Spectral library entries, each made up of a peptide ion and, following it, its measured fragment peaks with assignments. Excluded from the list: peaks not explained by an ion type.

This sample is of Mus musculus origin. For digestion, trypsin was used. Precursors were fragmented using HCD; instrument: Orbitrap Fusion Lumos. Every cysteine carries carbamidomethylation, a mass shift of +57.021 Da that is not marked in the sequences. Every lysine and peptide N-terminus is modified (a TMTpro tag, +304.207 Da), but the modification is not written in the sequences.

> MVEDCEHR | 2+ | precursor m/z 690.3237
110.07 152 imm H
175.12 679 y1
295.15 99 y2-NH3
305.21 100 intact tag
312.18 721 y2
436.25 156 b1
535.32 111 b2
601.25 999 y4
664.37 122 b3
681.81 100 parent-NH3^2
716.28 254 y5
779.39 319 b4
944.38 116 y7
1040.47 103 a6
1068.47 289 b6
Certainty: near certain

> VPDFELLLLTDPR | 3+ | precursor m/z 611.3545
102.06 51 imm E
120.08 119 imm F
175.12 76 y1
199.18 43 internal-LL-CO
227.18 32 internal-LL
255.15 51 y2-NH3
272.17 999 y2
277.12 43 internal-FE
305.21 23 intact tag
376.29 30 a1
404.28 301 b1
488.25 39 y4
489.20 43 internal-PDFE
503.28 30 internal-FELL
601.33 100 y5
616.36 261 b3
714.42 136 y6
763.43 158 b4
827.50 68 y7
864.48 18 a5
892.47 515 b5
940.59 23 y8
1005.56 140 b6
1118.64 23 b7
Certainty: near certain

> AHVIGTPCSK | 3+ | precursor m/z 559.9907
110.07 116 imm H
257.16 897 b2^2
258.09 93 internal-PC
305.21 206 intact tag
306.69 417 b3^2
376.25 323 b1
391.75 122 b5^2
398.22 397 y4^2
433.27 109 b6-H2O^2
451.32 287 y1
485.32 129 a2
513.31 999 b2
538.35 440 y2
584.38 108 a3
612.38 308 b3
698.38 359 y3
725.46 134 b4
782.49 92 b5
795.44 628 y4
953.51 119 y6
Certainty: near certain